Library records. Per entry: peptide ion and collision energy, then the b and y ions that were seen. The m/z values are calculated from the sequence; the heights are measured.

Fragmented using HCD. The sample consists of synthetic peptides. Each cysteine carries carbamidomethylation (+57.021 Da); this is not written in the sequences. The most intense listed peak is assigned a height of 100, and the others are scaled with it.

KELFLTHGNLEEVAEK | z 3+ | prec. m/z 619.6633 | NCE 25
147.113|13 = y1
258.145|7 = b2
276.155|8 = y2
347.193|5 = y3
371.229|5 = b3
435.248|19 = b7++
446.261|6 = y4
463.758|5 = b8++
520.780|15 = b9++
563.280|18 = y10++
575.304|7 = y5
577.322|11 = b10++
613.804|13 = y11++
631.381|5 = b5
641.843|8 = b11++
670.346|13 = y12++
704.346|15 = y6
706.364|18 = b12++
732.429|9 = b6
743.880|27 = y13++
755.899|10 = b13++
791.417|16 = b14++
800.422|67 = y14++
817.430|10 = y7
855.938|26 = b15++
864.944|100 = y15++
931.473|8 = y8
988.495|31 = y9
1125.553|5 = y10
1226.601|2 = y11

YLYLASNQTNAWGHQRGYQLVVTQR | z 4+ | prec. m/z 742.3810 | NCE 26
175.119|15 = y1
277.155|100 = b2
440.218|35 = b3
503.294|7 = y4
553.302|8 = b4
672.017|8 = y17+++
751.359|7 = b19+++
771.418|34 = y13++
781.728|60 = y20+++
805.407|93 = y21+++
843.102|37 = y22+++
864.458|34 = y14++
897.456|80 = y23+++
899.977|9 = y15++
956.998|30 = y16++
1007.522|32 = y17++
1071.551|10 = y18++
1207.607|15 = y21++

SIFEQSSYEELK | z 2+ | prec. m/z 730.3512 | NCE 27
147.113|15 = y1
201.123|89 = b2
260.197|19 = y2
348.192|37 = b3
384.692|1 = y6++
389.239|15 = y3
428.208|1 = y7++
477.234|16 = b4
492.238|14 = y8++
518.282|20 = y4
556.759|4 = y9++
605.293|5 = b5
630.293|49 = y10++
681.345|21 = y5
686.835|2 = y11++
692.325|5 = b6
768.377|40 = y6
779.357|1 = b7
855.409|100 = y7
942.420|1 = b8
983.468|80 = y8
1071.463|1 = b9
1112.511|69 = y9
1200.505|1 = b10
1259.579|99 = y10
1313.590|1 = b11

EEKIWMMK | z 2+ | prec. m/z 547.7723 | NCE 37
147.113|91 = y1
259.092|6 = b2
278.153|100 = y2
387.187|5 = b3
409.194|58 = y3
409.199|58 = b6++
418.730|9 = y6++
483.251|10 = y7++
500.271|6 = b4
595.273|82 = y4
708.357|38 = y5
817.391|4 = b6
836.452|18 = y6
948.432|1 = b7
965.495|2 = y7

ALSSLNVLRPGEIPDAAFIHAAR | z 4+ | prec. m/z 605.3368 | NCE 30
175.119|15 = y1
185.128|64 = b2
227.630|17 = y4++
272.160|12 = b3
317.193|13 = y3
356.858|5 = y10+++
357.706|21 = y6++
393.224|13 = y7++
428.743|19 = y8++
454.252|43 = y4
534.783|100 = y10++
540.958|14 = y15+++
567.336|29 = y5
578.653|18 = y16+++
611.676|15 = y17+++
649.690|34 = y18+++
687.385|35 = y19+++
714.405|40 = y6
716.396|22 = y20+++
732.883|18 = y14++
745.406|33 = y21+++
785.442|38 = y7
856.479|16 = y8
867.476|31 = y16++
917.010|15 = y17++
971.506|15 = y9
974.032|33 = y18++
1068.558|55 = y10

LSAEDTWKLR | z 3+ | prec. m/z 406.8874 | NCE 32
175.119|40 = y1
201.123|14 = b2
288.203|40 = y2
301.692|6 = y4++
352.216|22 = y5++
409.730|32 = y6++
416.298|62 = y3
474.251|37 = y7++
509.769|49 = y8++
553.285|46 = y9++
602.377|68 = y4
703.425|75 = y5
818.452|100 = y6
947.495|65 = y7
1018.532|3 = y8

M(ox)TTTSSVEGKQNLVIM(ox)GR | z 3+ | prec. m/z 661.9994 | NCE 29
175.119|11 = y1
232.140|11 = y2
249.090|75 = b2
350.138|9 = b3
379.176|15 = y3
492.260|52 = y4
537.808|6 = y9++
566.319|37 = y10++
591.328|48 = y5
630.840|23 = y11++
640.793|8 = b12++
680.374|18 = y12++
704.412|20 = y6
723.890|54 = y13++
767.406|70 = y14++
817.930|99 = y15++
818.455|73 = y7
868.454|100 = y16++
918.978|25 = y17++
946.514|23 = y8
1131.630|13 = y10
1260.673|6 = y11

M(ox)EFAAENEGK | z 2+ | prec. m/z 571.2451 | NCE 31
147.113|25 = y1
204.134|35 = y2
277.085|56 = b2
333.177|13 = y3
424.154|49 = b3
447.220|33 = y4
495.191|8 = b4
576.262|29 = y5
647.299|73 = y6
718.337|100 = y7
865.405|98 = y8
994.448|21 = y9

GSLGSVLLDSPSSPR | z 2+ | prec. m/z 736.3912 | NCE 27
175.119|17 = y1
258.145|8 = b3
272.172|13 = y2
315.166|12 = b4
402.198|6 = b5
501.267|8 = b6
543.289|32 = y5
630.321|50 = y6
664.364|8 = y13++
745.348|82 = y7
858.432|81 = y8
929.494|11 = b10
971.516|100 = y9
1070.584|31 = y10
1214.638|18 = y12

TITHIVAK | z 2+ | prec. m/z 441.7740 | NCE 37
147.113|100 = y1
215.139|64 = b2
218.150|96 = y2
284.184|33 = y5++
317.218|76 = y3
334.708|24 = y6++
391.250|8 = y7++
430.302|64 = y4
453.246|50 = b4
566.330|31 = b5
567.361|31 = y5
668.409|53 = y6

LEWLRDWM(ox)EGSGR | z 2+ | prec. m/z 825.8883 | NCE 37
175.119|100 = y1
232.140|17 = y2
243.134|49 = b2
376.194|71 = y4
429.213|25 = b3
505.237|27 = y5
704.825|20 = y11++
813.425|74 = b6
999.505|22 = b7

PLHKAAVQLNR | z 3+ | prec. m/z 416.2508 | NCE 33
175.119|26 = y1
211.144|18 = b2
238.653|7 = b4++
274.171|9 = b5++
289.162|25 = y2
309.690|10 = b6++
348.203|13 = b3
359.224|10 = b7++
402.246|73 = y3
450.275|20 = y8++
476.298|7 = b4
518.804|62 = y9++
530.305|100 = y4
547.335|10 = b5
575.346|15 = y10++
618.372|17 = b6
629.373|26 = y5
700.410|36 = y6
717.441|4 = b7
771.447|85 = y7
899.542|47 = y8

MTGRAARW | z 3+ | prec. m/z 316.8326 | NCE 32
205.097|9 = y1
233.095|1 = b2
252.140|1 = y4++
330.190|3 = y5++
358.701|56 = y6++
361.198|5 = y2
409.225|100 = y7++
432.235|12 = y3
503.272|34 = y4

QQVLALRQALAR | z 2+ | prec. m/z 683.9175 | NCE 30
175.119|100 = y1
246.156|8 = y2
257.124|36 = b2
356.193|20 = b3
359.240|6 = y3
430.277|6 = y4
469.277|3 = b4
469.283|3 = b8++
540.314|5 = b5
555.859|6 = y10++
558.336|16 = y5
596.862|5 = b11++
653.398|5 = b6
714.437|4 = y6
809.499|4 = b7
898.558|4 = y8
1008.595|5 = b9
1121.679|5 = b10
1192.716|58 = b11